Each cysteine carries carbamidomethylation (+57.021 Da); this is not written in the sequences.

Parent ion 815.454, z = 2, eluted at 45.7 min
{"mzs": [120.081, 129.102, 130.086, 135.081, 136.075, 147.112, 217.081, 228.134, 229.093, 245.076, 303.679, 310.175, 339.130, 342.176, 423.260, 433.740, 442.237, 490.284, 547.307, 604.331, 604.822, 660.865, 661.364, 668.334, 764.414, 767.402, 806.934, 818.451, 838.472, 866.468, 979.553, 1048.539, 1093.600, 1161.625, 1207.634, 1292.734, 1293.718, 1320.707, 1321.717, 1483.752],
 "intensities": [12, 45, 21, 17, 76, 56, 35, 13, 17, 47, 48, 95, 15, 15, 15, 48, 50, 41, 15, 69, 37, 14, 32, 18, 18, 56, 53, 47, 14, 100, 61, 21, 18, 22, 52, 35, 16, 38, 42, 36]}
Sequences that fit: {"RGEVPEVVLNNLYK": "99%"}
PTMs: none; Molecular formula: C73H120N20O22; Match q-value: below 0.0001
Labelled peaks:
- 129.102: y1-H2O
- 130.086: y1-NH3
- 136.075: immonium Y
- 147.112: y1
- 228.134: internal-LN
- 229.093: internal-NN
- 310.175: y2
- 342.176: internal-LNN
- 423.260: y3
- 433.740: b8++
- 442.237: b4
- 490.284: b9++
- 547.307: b10++
- 604.331: b11++
- 660.865: b12++
- 668.334: b6
- 767.402: b7
- 806.934: parent-NH3++
- 838.472: a8
- 866.468: b8
- 979.553: b9
- 1093.600: b10
- 1207.634: b11
- 1292.734: a12
- 1320.707: b12
- 1321.717: b12 isotope

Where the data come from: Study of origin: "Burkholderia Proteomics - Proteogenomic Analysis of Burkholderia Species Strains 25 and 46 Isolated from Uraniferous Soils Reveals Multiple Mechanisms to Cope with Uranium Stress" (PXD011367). The sample is from Burkholderia sp. H5.7(2011). Sample details: strain: SRS-46; genome: SAMN08567954; material: cells; treatment: uranyl nitrate; dose: 1000 µM uranium; time: 1 day; medium: 4 M medium with 0.04% yeast extract. The proteins had been digested by trypsin. MS/MS acquired on Q Exactive.